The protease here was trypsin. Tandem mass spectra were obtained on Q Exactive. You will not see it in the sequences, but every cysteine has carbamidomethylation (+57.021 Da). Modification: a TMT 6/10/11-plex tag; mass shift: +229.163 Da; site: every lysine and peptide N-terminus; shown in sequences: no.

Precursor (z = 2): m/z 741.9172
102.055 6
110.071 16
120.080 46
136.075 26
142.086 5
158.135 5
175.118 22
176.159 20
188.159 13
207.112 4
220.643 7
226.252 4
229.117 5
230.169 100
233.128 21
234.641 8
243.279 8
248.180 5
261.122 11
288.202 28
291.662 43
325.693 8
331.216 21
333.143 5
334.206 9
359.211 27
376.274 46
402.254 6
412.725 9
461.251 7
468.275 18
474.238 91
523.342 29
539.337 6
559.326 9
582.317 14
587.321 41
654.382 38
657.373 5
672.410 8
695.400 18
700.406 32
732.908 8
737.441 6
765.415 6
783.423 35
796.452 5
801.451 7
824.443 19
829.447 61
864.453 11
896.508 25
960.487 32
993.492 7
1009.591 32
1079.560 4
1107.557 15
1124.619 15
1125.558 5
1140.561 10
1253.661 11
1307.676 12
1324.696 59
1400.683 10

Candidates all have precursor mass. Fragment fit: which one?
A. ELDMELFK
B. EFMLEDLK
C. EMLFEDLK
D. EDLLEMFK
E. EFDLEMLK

Best fit: D
Compare the matched b and y ions: 8 for A, 4 for B, 4 for C, 14 for D and 4 for E.

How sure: 0.99
Fragment assignments: 230.169 -> whole tag, 474.238 -> b2, 829.447 -> b5, 376.274 -> y1, 120.080 -> immonium F, 587.321 -> b3, 654.382 -> y3, 783.423 -> y4, 1009.591 -> y6, 700.406 -> b4, 960.487 -> b6, 523.342 -> y2, 359.211 -> b1, 896.508 -> y5, 331.216 -> a1, 1107.557 -> b7, 1124.619 -> y7, 559.326 -> a3, 732.908 -> precursor-H2O²⁺, 672.410 -> a4, 801.451 -> a5, 765.415 -> y4-H2O, 102.055 -> immonium E, 229.117 -> internal DL, 1079.560 -> a7